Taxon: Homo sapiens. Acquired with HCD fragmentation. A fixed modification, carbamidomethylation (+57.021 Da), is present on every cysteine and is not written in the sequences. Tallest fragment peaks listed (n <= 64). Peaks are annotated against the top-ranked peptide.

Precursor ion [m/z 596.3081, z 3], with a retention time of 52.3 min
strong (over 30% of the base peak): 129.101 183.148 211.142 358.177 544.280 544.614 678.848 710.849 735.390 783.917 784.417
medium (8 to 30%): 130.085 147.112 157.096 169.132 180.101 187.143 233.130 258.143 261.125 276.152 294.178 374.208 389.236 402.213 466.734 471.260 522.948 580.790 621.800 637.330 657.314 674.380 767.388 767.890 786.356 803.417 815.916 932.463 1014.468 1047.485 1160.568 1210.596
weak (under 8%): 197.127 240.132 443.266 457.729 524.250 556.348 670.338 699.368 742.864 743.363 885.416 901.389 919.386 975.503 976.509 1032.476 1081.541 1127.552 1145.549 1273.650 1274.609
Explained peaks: 129.101 (a2) | 678.848 (y11-CH4SO^2+) | 544.614 (y13^3+ iso1) | 544.280 (y13^3+) | 710.849 (y11^2+) | 784.417 (y13-CH4SO^2+ iso1) | 358.177 (internal-PLM[Oxidation]) | 783.917 (y13-CH4SO^2+) | 735.390 (y12-CH4SO^2+) | 1047.485 (y8) | 147.112 (y1) | 767.890 (y12^2+ iso1) | 1160.568 (y9) | 402.213 (y6^2+) | 637.330 (y10^2+) | 580.790 (y9^2+) | 767.388 (y12^2+) | 130.085 (y1-NH3) | 466.734 (y7^2+) | 815.916 (y13^2+) | 157.096 (b2) | 932.463 (y7) | 471.260 (internal-PLM[Oxidation]I) | 258.143 (y2-H2O) | 374.208 (internal-LM[Oxidation]I) | 674.380 (y5) | 276.152 (y2) | 389.236 (y3) | 803.417 (y6) | 524.250 (y8^2+) | 1273.650 (y10) | 457.729 (y7-H2O^2+) | 699.368 (internal-PLM[Oxidation]ILD)
Possible identities:
1. GVPLM[Oxidation]ILDEERELEK, probability 0.99
Modified residues: oxidation on M5 | Precursor mass error: -8.8 ppm | Matched intensity: 70% | Bonds covered: 12 of 14 | Stretches of unproven order: G1-V2, R11-E12